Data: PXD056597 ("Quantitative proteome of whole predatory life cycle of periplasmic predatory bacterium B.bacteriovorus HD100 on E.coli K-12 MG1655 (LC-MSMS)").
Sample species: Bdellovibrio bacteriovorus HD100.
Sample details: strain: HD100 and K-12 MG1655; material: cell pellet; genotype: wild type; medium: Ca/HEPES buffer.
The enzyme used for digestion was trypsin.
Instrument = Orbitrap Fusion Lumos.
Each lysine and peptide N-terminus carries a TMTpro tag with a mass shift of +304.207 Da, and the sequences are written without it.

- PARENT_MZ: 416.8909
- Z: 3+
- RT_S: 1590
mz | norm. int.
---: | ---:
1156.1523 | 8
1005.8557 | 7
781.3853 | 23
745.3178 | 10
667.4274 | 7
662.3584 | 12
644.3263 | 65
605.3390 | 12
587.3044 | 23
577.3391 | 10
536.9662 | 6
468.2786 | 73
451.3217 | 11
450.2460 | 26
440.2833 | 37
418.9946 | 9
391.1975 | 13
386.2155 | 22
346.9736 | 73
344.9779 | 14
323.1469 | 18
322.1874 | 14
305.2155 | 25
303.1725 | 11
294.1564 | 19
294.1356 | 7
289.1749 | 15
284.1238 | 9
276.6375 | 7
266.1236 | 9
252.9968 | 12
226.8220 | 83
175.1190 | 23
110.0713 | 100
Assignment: YHGHQFR
Estimated confidence: confident
Modified residues: only the fixed ones | Calculated mass: 1247.6484 Da | Precursor mass error: +2.0 ppm | Share of listed intensity explained: 63% | Bond coverage: 6 of 6 | Protein match: Protein nucleotidyltransferase YdiU (ydiU, Q6MM45) | Neutral mass: 1247.651 Da | Order not fixed by the main ion series: none
Identified fragments:
| m/z | ion |
|---|---|
| 110.0713 | H immonium |
| 175.1190 | y_1 |
| 266.1236 | int. HQ |
| 294.1564 | y_4^2+ |
| 303.1725 | b_2^2+ |
| 305.2155 | cleaved tag |
| 322.1874 | y_2 |
| 323.1469 | int. GHQ |
| 391.1975 | y_6^2+ |
| 440.2833 | a_1 |
| 450.2460 | y_3 |
| 468.2786 | b_1 |
| 577.3391 | a_2 |
| 587.3044 | y_4 |
| 605.3390 | b_2 |
| 644.3263 | y_5 |
| 662.3584 | b_3 |
| 781.3853 | y_6 |